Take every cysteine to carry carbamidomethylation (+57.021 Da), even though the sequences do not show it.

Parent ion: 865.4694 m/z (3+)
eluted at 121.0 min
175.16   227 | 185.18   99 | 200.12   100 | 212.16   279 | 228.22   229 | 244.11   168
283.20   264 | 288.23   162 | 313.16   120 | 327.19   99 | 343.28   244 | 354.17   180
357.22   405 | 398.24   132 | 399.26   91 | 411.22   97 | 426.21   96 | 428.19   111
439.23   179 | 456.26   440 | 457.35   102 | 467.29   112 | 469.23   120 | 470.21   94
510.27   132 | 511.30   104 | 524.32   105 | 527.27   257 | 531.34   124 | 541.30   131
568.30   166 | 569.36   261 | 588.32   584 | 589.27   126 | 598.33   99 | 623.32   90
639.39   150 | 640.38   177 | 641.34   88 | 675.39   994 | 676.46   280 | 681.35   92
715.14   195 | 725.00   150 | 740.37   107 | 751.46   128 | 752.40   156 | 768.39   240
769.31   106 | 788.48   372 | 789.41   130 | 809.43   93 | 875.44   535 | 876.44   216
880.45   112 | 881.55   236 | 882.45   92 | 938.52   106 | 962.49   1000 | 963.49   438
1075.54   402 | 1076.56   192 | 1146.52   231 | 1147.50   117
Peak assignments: 175.16 y1 | 200.12 a2 | 228.22 b2 | 288.23 y2 | 357.22 b3 | 439.23 b4-17 | 456.26 b4 | 457.35 b4 13C | 531.34 y4 | 569.36 b5 | 588.32 y5 | 589.27 y5 13C | 623.32 b6-17 or b12-18^2 | 640.38 b6 | 641.34 b6 13C | 675.39 y6 | 676.46 y6 13C | 715.14 y14^2 | 725.00 b14^2 | 751.46 b7-17 or b15-18^2 | 768.39 b7 | 769.31 b7 13C | 788.48 y7 | 789.41 y7 13C | 875.44 y8 | 876.44 y8 13C | 881.55 b8 | 882.45 b8 13C | 938.52 b9 | 962.49 y9 | 963.49 y9 13C | 1075.54 y10 | 1076.56 y10 13C | 1146.52 y11 | 1147.50 y11 13C
Best match: INEVLAQLGLDPNAALSSLSGGWLR (prob. 99%)
Modified residues: none | Molecular formula: C115H188N32O36 | Theoretical neutral mass: 2593.3864 Da | Precursor mass error: -0.0 ppm | Intensity explained: 70% | Bonds covered: 19 of 24 | Neutral mass: 2593.386 Da

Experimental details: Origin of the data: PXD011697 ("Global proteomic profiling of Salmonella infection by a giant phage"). Conditions of this sample: organism: Salmonella enterica serovar Typhimurium; material: cells; medium: M9CA medium with glucose. Protease used: trypsin. Acquired on Orbitrap Fusion Lumos. Fragments were measured at unit resolution, so match them within 0.5 m/z.